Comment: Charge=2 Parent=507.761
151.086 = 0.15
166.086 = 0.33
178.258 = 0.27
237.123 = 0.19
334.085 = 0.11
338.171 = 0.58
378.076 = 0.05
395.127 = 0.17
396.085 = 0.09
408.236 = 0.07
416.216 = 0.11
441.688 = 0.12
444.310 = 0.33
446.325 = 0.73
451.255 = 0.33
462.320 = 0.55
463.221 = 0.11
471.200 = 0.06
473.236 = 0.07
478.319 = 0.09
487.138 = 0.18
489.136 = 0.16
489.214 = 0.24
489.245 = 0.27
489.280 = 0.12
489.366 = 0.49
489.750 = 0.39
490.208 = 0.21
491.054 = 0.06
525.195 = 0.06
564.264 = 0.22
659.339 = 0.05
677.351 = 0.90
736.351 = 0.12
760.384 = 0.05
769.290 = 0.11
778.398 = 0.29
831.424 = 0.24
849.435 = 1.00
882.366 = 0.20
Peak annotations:
ion	m/z
y1	166.086
y2	237.123
y3	338.171
y4	451.255
b4	463.221
b5	564.264
b6	677.351
b7	778.398
b8	849.435
y7-H2O	736.351
b6-H2O	659.339
b7-H2O	760.384
b8-H2O	831.424
Best hit: LFDSTLTAF
Conf.: near certain
Modifications: none
Chemical formula: C48H71N9O15
Calculated monoisotopic mass: 1013.5070 Da
Matched intensity: 45%
Cleavages seen: 5 of 8
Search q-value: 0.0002
Stretches of unproven order: L1-S4

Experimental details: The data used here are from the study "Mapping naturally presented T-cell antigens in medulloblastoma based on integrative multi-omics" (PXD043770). Organism: Homo sapiens. Recorded for this sample: material: brain tumor tissue; clinical group: medulloblastoma; extract: HLA class I immunoprecipitation (W6/32). The peptides under study were measured in the absence of a protease digestion step. The measurements used Orbitrap Fusion Lumos as the mass spectrometer and CID for fragmentation.